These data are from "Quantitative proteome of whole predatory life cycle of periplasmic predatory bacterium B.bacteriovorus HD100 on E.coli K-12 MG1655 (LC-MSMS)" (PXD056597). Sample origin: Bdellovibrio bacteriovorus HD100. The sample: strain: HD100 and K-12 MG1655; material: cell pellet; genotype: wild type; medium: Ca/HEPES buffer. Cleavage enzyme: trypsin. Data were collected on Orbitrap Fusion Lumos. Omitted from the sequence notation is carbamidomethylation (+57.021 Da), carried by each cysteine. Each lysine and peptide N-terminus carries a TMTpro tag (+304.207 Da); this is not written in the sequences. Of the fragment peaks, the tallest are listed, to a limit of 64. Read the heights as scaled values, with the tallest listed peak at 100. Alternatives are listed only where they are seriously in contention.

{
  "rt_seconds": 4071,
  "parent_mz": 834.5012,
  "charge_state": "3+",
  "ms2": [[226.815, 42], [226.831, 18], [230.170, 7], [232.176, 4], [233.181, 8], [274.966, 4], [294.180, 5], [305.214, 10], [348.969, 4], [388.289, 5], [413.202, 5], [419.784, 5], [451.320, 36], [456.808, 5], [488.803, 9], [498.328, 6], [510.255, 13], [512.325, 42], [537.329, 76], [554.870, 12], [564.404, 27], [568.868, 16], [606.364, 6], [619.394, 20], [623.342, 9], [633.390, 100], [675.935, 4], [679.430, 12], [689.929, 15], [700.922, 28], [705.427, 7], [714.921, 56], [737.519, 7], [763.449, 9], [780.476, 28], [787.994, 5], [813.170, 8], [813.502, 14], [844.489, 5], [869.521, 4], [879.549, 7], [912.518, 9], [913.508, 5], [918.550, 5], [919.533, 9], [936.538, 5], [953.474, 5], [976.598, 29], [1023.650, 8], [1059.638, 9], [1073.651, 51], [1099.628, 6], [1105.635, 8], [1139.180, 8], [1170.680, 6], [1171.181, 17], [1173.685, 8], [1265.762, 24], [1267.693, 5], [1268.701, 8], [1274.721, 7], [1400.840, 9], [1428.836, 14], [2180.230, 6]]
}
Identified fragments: 294.180 int PPV; 305.214 whole tag; 413.202 int PVTD; 419.784 b2^2; 451.320 y1; 488.803 y6^2; 510.255 int PPVTD; 512.325 b4^2; 537.329 y7^2; 564.404 y2; 568.868 b5^2; 623.342 int PPVTDL; 633.390 b6^2; 679.430 y3; 714.921 b7^2; 737.519 b1; 763.449 b8^2; 780.476 y4; 879.549 y5; 976.598 y6; 1023.650 b4; 1073.651 y7; 1265.762 b6; 1400.840 a7; 1428.836 b7
Ranked matches: {"KTGQIEYPPVTDLK": 0.99}
Modifications: only the fixed ones
Molecular formula: C96[13C]21H192N20[15N]6O32
Explained intensity: 63%
Backbone bonds with an ion: 12 of 13
Protein's organism: Bdellovibrio bacteriovorus
Neutral mass: 2500.482 Da